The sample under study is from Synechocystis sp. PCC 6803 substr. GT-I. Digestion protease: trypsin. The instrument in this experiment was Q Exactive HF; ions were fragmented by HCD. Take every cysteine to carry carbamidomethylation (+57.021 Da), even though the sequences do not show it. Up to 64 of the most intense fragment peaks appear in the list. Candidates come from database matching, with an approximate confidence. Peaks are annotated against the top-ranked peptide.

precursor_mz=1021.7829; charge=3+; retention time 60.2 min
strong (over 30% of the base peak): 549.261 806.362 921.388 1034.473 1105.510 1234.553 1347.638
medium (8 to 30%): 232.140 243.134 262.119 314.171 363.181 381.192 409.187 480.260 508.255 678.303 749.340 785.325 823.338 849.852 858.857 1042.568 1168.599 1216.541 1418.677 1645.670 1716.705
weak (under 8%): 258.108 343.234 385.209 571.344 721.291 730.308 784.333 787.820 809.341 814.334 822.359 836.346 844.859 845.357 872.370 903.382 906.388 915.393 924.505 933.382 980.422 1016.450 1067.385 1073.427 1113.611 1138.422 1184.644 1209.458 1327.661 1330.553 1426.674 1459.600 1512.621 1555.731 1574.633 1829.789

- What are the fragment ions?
  232.140 -> y2; 243.134 -> internal-IE; 258.108 -> internal-DAA; 262.119 -> b3; 314.171 -> internal-AIE; 363.181 -> y3; 381.192 -> a4; 385.209 -> internal-AAIE; 409.187 -> b4; 480.260 -> a5; 508.255 -> b5; 549.261 -> y4; 678.303 -> y5; 730.308 -> b13++; 749.340 -> y6; 784.333 -> b7; 787.820 -> b14++; 806.362 -> y7; 814.334 -> b15-H2O++; 823.338 -> b15++; 849.852 -> b16-H2O++; 858.857 -> b16++; 903.382 -> y8-H2O; 906.388 -> b17-H2O++; 915.393 -> b17++; 921.388 -> y8; 1034.473 -> y9; 1073.427 -> b10; 1105.510 -> y10; 1216.541 -> y11-H2O; 1234.553 -> y11; 1330.553 -> b12; 1347.638 -> y12; 1418.677 -> y13; 1459.600 -> b13; 1574.633 -> b14; 1645.670 -> b15; 1716.705 -> b16; 1829.789 -> b17

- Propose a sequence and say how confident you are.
  * GFGFVEM(ox)SSDKEEDAAIEALDGAEWMGR (0.99)